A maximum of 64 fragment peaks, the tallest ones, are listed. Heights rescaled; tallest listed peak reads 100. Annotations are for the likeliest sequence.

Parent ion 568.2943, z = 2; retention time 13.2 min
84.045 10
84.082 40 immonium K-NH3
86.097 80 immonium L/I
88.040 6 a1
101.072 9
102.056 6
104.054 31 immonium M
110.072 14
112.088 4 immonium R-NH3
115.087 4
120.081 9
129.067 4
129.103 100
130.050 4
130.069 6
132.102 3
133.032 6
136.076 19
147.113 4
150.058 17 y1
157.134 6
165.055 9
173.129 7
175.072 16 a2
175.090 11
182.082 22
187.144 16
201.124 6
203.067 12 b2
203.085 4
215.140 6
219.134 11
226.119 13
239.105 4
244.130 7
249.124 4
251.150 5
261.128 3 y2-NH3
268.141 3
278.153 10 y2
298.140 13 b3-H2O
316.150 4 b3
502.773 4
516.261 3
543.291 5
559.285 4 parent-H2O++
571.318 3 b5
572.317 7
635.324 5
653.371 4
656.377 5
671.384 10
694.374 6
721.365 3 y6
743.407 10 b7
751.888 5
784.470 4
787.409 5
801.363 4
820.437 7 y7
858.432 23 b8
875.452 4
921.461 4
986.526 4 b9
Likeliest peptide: DSLVRTADKM
Estimated confidence: 99%
Formula: C46H82N14O17S; Precursor error: +3.3 ppm; Backbone bonds with an ion: 7 of 9; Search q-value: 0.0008; Stretches of unproven order: D1-S2, T6-A7

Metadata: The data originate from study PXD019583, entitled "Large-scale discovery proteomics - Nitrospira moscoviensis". The sample was taken from Nitrospira moscoviensis. Proteins were digested with chymotrypsin. Measured on Q Exactive.